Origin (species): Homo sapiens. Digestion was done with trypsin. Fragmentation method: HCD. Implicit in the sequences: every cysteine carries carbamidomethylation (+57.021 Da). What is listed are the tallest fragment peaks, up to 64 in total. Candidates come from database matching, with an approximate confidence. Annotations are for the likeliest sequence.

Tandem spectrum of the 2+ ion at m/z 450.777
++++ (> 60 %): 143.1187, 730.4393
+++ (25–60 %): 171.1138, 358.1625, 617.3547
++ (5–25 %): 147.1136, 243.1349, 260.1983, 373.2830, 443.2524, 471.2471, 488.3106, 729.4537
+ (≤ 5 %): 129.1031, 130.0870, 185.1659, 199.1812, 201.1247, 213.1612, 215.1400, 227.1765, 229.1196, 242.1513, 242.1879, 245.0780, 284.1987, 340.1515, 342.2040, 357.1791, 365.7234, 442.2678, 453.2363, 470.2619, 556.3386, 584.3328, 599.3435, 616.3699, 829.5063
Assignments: 730.4393 = y6, 143.1187 = a2, 171.1138 = b2, 358.1625 = internal-LQ[Deamidated]D, 617.3547 = y5, 471.2471 = internal-LQ[Deamidated]DI, 488.3106 = y4, 260.1983 = y2, 147.1136 = y1, 373.2830 = y3, 243.1349 = internal-LQ[Deamidated], 599.3435 = y5-H2O, 365.7234 = y6(2+), 185.1659 = internal-VL-CO, 215.1400 = internal-LQ[Deamidated]-CO, 829.5063 = y7, 129.1031 = y1-H2O, 130.0870 = y1-NH3, 245.0780 = internal-Q[Deamidated]D, 201.1247 = internal-DI-CO, 342.2040 = internal-VLQ[Deamidated], 229.1196 = internal-DI, 442.2678 = parent-NH3(2+), 213.1612 = internal-VL, 284.1987 = b3, 242.1879 = y2-H2O, 227.1765 = internal-II, 199.1812 = internal-II-CO
Interpretation: AVLQ[Deamidated]DIIK
Confidence: very high
Elemental formula: C41H73N9O13 | Cleavages seen: 7 of 7 | Organism: Homo sapiens